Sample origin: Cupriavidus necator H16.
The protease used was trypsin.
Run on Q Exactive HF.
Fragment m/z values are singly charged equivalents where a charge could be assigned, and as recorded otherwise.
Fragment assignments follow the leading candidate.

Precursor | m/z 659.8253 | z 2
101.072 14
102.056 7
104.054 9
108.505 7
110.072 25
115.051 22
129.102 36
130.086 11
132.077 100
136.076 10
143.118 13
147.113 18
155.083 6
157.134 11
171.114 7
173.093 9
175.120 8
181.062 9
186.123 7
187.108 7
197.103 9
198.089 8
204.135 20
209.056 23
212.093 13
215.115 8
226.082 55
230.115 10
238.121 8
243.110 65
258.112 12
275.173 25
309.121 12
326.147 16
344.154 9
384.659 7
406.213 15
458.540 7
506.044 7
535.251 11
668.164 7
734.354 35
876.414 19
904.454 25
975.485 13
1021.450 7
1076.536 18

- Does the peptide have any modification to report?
  None.

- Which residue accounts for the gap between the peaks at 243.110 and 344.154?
  The residue matching the gap of 101.044 is threonine (T), residue mass 101.048.

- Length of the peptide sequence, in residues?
  The peptide is 13 residues long.

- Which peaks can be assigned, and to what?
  {"147.113": "y1 +K", "204.135": "y2 +G", "275.173": "y3 +A", "406.213": "y4 +M", "535.251": "y5 +E", "734.354": "y7 +AQ", "904.454": "y9 +GL", "975.485": "y10 +A", "1076.536": "y11 +T", "243.110": "b2 +NQ", "344.154": "b3 +T", "129.102": "y1-18", "130.086": "y1-17", "186.123": "y2-18", "187.108": "y2-17", "226.082": "b2-17", "326.147": "b3-18", "215.115": "a2", "143.118": "internal-GL-28", "155.083": "internal-TA-18", "171.114": "internal-GL", "173.093": "internal-TA", "230.115": "internal-QT", "101.072": "immonium Q", "102.056": "immonium E", "104.054": "immonium M"}

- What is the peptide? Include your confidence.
  NQTAGLAQEMAGK (confidence 0.99)

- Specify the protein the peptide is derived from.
  Pilus assembly protein (H16_A0977, Q0KD01), residues 58 to 70; number of other genes with the same peptide: 1.

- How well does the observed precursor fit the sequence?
  Error in ppm: +1.0 (calculated m/z 659.8246).

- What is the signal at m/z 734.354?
  The peak at m/z 734.354 is assigned to y7, which represents the last 7 residues (AQEMAGK), charge 1+.

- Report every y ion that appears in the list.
  y1, y2, y3, y4, y5, y7, y9, y10 and y11.